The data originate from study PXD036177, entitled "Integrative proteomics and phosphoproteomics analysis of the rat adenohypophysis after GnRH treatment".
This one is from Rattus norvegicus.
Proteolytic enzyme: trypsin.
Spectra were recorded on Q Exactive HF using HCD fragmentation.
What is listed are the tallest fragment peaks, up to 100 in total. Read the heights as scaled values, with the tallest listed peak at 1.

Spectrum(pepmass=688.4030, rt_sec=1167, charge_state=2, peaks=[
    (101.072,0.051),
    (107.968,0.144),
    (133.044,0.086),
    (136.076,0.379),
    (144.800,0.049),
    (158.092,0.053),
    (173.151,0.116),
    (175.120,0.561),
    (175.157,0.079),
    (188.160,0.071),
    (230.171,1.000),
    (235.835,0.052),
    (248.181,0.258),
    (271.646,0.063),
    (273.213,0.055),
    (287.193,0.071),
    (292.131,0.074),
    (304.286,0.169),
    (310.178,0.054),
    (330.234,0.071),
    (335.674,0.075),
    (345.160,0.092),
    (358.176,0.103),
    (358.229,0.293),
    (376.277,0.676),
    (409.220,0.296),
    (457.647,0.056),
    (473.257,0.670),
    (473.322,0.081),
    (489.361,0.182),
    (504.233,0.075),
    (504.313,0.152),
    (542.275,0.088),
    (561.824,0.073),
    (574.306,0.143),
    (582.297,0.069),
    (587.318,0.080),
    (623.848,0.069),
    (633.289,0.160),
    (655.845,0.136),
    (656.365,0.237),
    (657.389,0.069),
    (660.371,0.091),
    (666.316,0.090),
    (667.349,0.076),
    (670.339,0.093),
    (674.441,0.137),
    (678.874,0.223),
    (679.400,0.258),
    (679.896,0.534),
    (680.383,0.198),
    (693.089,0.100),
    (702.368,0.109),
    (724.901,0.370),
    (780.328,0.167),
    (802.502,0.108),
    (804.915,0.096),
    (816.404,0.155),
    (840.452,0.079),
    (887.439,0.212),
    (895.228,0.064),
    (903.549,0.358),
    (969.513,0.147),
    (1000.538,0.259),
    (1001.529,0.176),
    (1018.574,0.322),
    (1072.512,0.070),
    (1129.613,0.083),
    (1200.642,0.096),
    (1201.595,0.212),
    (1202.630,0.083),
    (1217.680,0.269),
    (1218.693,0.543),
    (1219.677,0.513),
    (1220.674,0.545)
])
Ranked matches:
* [TMT6plex]-QDTQNALK[TMT6plex] | 99%
Precursor mass error: +3.0 ppm | Intensity explained: 39% | Backbone bonds with an ion: 7 of 7 | Measured neutral mass: 1374.791 Da
Matched peaks: 376.277: y1 | 489.361: y2 | 674.441: y4 | 802.502: y5 | 903.549: y6 | 1018.574: y7 | 358.229: b1 | 473.257: b2 | 574.306: b3 | 702.368: b4 | 816.404: b5 | 887.439: b6 | 1000.538: b7 | 330.234: a1 | 679.400: p-H2O 2+ | 679.896: p-NH3 2+ | 101.072: Imm-Q | 230.171: whole tag